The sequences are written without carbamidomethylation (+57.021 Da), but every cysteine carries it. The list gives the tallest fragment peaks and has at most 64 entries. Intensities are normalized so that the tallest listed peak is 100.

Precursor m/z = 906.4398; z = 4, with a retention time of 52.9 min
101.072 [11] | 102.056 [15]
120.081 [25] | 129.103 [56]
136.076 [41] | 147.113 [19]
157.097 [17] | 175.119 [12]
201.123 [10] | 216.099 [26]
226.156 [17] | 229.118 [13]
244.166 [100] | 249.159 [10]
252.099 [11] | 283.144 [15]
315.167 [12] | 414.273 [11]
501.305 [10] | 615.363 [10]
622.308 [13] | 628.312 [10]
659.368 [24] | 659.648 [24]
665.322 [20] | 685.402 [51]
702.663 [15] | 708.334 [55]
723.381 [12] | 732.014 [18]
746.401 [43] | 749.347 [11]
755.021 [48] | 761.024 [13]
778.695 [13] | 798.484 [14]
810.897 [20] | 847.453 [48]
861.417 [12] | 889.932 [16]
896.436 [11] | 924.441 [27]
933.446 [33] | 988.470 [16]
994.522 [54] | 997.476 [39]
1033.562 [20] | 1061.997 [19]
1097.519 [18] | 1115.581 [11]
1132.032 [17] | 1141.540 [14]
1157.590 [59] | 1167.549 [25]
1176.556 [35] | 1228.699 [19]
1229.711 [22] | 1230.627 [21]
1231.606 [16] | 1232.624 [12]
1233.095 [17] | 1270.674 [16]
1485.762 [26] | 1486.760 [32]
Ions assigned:
| m/z | ion |
|---|---|
| 147.11 | y1 +K |
| 244.17 | y2 +P |
| 414.27 | y4 +GL |
| 501.31 | y5 +S |
| 659.37 | y7 +GT |
| 746.40 | y8 +S |
| 847.45 | y9 +T |
| 994.52 | y10 +F |
| 1157.59 | y11 +Y |
| 1270.67 | y12 +I |
| 810.90 | b14 2+ |
| 861.42 | b15 2+ +T |
| 889.93 | b16 2+ +G |
| 933.45 | b17 2+ +S |
| 997.48 | b18 2+ +Q |
| 665.32 | b18 3+ |
| 1062.00 | b19 2+ +E |
| 708.33 | b19 3+ |
| 1097.52 | b20 2+ +A |
| 732.01 | b20 3+ |
| 761.02 | b21 3+ +S |
| 1176.56 | b22 2+ +A |
| 1233.10 | b23 2+ +I |
| 988.47 | b27 3+ |
| 129.10 | y1-H2O |
| 226.16 | b4-H2O 2+ |
| 924.44 | b17-H2O 2+ |
| 1132.03 | b21-H2O 2+ |
| 1167.55 | b22-H2O 2+ |
| 201.12 | internal-VE-CO |
| 216.10 | internal-SQ |
| 229.12 | internal-VE |
| 101.07 | imm(Q) |
| 102.06 | imm(E) |
| 120.08 | imm(F) |
| 136.08 | imm(Y) |
Likeliest peptide: KLLNEASTTHHCVETGSQEASAIYFTSGTSGLPK as its M+1 isotope (90%)
Modified residues: only the fixed ones | Formula: C155H245N43O55S | Monoisotopic mass: 3620.7417 Da | Matched intensity: 67% | Backbone bonds with an ion: 18 of 33 | Order not fixed by the main ion series: K1-E14, G28-T29, G31-L32

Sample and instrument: Species of origin: Homo sapiens. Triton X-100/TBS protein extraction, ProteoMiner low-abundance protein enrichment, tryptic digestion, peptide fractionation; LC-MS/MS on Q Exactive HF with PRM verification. Conditions of this sample: material: liver tissue; method: LC-MS/MS, Q Exactive HF. enzyme=trypsin. Dissociation method: HCD.